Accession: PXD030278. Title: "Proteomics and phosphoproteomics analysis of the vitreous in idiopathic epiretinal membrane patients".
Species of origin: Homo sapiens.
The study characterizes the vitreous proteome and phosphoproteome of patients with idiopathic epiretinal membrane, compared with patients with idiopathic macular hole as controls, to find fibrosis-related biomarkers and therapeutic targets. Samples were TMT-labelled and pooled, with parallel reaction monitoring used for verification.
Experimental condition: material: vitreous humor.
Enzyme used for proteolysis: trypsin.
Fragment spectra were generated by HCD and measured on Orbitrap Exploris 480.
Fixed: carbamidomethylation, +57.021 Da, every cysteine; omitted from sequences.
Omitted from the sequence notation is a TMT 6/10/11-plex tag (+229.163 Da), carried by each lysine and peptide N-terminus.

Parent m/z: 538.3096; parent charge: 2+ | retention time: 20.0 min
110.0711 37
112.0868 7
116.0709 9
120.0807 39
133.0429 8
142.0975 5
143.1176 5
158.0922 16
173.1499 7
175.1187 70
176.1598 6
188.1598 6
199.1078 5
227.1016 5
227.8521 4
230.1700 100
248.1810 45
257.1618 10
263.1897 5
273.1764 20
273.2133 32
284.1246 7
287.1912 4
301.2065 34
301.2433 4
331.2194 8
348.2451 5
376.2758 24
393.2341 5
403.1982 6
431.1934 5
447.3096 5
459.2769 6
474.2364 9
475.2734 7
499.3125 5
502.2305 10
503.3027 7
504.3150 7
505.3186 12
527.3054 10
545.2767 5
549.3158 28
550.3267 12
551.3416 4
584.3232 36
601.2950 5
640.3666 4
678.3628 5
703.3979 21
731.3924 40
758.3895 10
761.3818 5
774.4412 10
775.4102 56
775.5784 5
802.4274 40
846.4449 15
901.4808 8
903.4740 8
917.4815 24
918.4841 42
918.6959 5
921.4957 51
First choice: APEGFAVR
Confidence: confident
PTMs: only the fixed ones
Molecular formula: C46[13C]4H79N12[15N]O13
Mass error: +2.0 ppm
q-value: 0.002
Source protein: Complement C1r subcomponent-like protein (C1RL, Q9NZP8)
Protein positions: 73-80
Species: Homo sapiens
Stretches of unproven order: none
Fragment matches: 230.1700: intact tag; 175.1187: y1; 775.4102: y7; 802.4274: b6; 731.3924: b5; 120.0807: imm F; 584.3232: b4; 301.2065: b1; 273.2133: a1; 549.3158: y5; 703.3979: a5; 158.0922: y1-NH3; 527.3054: b3; 257.1618: y2-NH3; 758.3895: y7-NH3; 502.2305: int PEGFA; 112.0868: imm R-NH3; 284.1246: int PEG; 499.3125: a3; 678.3628: y6; 431.1934: int PEGF; 601.2950: int PEGFAV; 199.1078: int PE-CO; 227.1016: int PE